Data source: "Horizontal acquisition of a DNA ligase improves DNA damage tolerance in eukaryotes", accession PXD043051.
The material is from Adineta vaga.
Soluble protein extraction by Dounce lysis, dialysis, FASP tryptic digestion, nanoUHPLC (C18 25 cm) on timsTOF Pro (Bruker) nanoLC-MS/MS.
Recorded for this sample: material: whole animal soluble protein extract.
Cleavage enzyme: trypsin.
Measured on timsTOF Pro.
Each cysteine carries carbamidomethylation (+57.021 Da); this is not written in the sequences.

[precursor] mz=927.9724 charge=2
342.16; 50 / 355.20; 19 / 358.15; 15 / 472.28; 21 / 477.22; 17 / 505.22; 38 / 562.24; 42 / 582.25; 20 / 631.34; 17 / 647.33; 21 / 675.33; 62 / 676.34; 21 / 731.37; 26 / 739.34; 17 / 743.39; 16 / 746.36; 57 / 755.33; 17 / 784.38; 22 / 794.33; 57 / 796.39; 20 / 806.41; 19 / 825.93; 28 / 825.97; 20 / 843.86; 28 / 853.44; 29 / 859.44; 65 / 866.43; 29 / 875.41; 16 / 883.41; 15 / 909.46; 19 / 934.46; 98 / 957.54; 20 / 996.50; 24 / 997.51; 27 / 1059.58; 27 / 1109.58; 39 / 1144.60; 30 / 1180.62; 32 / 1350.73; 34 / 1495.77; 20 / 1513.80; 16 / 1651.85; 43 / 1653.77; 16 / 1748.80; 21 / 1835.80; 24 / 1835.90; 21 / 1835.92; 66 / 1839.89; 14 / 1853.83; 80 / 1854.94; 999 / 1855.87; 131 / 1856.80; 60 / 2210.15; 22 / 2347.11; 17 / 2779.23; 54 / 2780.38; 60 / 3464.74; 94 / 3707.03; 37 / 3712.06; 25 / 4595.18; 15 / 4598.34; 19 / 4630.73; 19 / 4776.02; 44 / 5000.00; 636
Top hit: FGHYGIAISLITYEDR
Probability correct: 0.99
Modifications: none
Formula: C86H127N21O25
Matched intensity: 43%
Bonds covered: 10 of 15
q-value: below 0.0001
Precursor neutral mass: 1853.930 Da
Residues the ladder does not order: F1-G2, I11-T12, Y13-R16
Peak annotations: 342.16 b(3) | 477.22 a(4) | 505.22 b(4) | 562.24 b(5) | 582.25 y(4) | 647.33 a(6) | 675.33 b(6) | 746.36 b(7) | 796.39 y(6) | 825.93 y(14)^2 | 859.44 b(8) | 909.46 y(7) | 996.50 y(8) | 1109.58 y(9) | 1180.62 y(10) | 1350.73 y(12) | 1495.77 y(13)-H2O | 1513.80 y(13) | 1854.94 precursor